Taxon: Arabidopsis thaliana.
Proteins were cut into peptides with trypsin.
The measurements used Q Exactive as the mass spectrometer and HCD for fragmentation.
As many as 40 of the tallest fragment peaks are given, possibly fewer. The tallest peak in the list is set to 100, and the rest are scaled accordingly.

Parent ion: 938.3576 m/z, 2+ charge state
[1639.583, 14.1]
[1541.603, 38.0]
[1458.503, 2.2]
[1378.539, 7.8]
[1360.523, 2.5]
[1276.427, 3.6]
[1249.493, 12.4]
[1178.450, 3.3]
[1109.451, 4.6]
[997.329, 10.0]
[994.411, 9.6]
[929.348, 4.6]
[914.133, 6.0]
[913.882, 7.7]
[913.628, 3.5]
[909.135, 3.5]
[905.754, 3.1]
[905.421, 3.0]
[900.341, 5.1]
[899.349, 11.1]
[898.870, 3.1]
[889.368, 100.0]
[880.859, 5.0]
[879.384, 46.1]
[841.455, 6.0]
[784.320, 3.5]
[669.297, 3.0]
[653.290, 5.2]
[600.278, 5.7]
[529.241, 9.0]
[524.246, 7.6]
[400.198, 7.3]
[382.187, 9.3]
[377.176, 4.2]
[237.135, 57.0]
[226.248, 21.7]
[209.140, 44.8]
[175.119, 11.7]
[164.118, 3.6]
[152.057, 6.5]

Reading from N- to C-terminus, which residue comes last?
Residue: arginine (R).

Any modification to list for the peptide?
Yes, it bears phosphorylation on S6.

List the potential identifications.
1. HVYEAS(+79.97)DDPEEFSDR (99%)

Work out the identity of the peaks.
175.119 is y1; 377.176 is y3; 524.246 is y4; 653.290 is y5; 879.384 is y7; 994.411 is y8; 1276.427 is y10; 1639.583 is y13; 237.135 is b2; 400.198 is b3; 529.241 is b4; 600.278 is b5; 997.329 is b8; 1178.450 is y10-H3PO4; 1249.493 is y11-H3PO4; 1378.539 is y12-H3PO4; 1458.503 is y12-H2O; 1541.603 is y13-H3PO4; 382.187 is b3-H2O; 669.297 is b6-H3PO4; 784.320 is b7-H3PO4; 899.349 is b8-H3PO4; 209.140 is a2; 889.368 is precursor-H3PO4^2+; 929.348 is precursor-H2O^2+